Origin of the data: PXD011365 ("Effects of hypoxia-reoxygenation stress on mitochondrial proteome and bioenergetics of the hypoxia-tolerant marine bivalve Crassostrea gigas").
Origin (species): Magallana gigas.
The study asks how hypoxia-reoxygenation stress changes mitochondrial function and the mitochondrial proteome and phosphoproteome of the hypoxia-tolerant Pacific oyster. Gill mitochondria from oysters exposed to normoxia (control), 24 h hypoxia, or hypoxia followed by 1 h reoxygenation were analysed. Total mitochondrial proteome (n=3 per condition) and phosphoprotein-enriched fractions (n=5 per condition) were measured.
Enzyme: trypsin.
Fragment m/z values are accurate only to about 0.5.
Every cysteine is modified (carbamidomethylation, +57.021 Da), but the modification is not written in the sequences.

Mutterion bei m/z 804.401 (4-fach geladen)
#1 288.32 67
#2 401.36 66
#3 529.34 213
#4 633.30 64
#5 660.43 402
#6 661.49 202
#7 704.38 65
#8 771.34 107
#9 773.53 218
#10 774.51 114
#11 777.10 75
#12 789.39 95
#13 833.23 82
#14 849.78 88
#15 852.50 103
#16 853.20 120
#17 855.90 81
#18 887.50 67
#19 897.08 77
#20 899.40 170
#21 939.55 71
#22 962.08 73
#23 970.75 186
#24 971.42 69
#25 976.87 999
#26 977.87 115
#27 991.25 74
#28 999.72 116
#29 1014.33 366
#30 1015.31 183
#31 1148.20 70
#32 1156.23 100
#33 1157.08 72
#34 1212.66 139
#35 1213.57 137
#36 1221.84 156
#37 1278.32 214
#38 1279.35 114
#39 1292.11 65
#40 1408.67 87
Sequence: AFDDAIAELDTLNEESYKDSTLIMQLLR, probability 90%
Intensity explained: 45%
Cleavages seen: 11 of 27
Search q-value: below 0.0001
Measured neutral mass: 3213.575 Da
Order not fixed by the main ion series: A1-F2, D3-A5, L9-L12, N13-L22, L27-R28
Fragment ions: 288.32: y2+, 401.36: y3+, 529.34: y4+, 660.43: y5+, 773.53: y6+, 970.75: y16++, 1292.11: y22++, 899.40: y23+++, 999.72: y26+++, 633.30: b6+, 704.38: b7+, 833.23: b8+, 1221.84: b22++, 1278.32: b23++, 1156.23: b21-H2O++, 1212.66: b22-H2O++, 661.49: y5+ 13C, 774.51: y6+ 13C